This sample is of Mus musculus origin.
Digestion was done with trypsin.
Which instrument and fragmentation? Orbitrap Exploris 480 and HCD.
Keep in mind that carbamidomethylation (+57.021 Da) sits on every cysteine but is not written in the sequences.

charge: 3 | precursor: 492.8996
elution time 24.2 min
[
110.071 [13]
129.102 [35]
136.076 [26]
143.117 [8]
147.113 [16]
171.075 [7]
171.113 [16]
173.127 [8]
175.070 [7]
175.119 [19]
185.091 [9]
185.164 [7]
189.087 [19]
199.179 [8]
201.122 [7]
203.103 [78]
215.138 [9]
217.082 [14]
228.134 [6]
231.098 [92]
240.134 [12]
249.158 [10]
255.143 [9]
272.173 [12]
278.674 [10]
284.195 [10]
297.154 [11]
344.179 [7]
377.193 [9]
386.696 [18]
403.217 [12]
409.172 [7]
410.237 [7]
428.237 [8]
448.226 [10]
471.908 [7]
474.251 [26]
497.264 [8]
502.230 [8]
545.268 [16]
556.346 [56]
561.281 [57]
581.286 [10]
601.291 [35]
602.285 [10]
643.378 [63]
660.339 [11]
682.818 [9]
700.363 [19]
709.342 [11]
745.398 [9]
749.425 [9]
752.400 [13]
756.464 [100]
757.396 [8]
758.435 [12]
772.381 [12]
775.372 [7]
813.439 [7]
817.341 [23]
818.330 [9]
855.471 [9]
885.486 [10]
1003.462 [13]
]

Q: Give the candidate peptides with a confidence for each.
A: SEEKPMDVSAMPR - confident

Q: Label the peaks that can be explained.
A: {"175.119": "y1+ +R", "272.173": "y2+ +P", "403.217": "y3+ +M", "474.251": "y4+ +A", "561.281": "y5+ +S", "660.339": "y6+ +V", "775.372": "y7+ +D", "1003.462": "y9+ +PM", "217.082": "b2+ +SE", "817.341": "b7+", "409.172": "b7++", "502.230": "b9++ +VS", "255.143": "y2-NH3+", "189.087": "a2+"}

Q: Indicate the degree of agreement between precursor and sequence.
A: The mass error is +1.4 ppm, as the calculated m/z is 492.8989.

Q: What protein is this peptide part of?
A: Centrosomal protein of 170 kDa (Cep170, Q6A065), residues 159 to 171.

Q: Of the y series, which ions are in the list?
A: y1, y2, y3, y4, y5, y6, y7 and y9.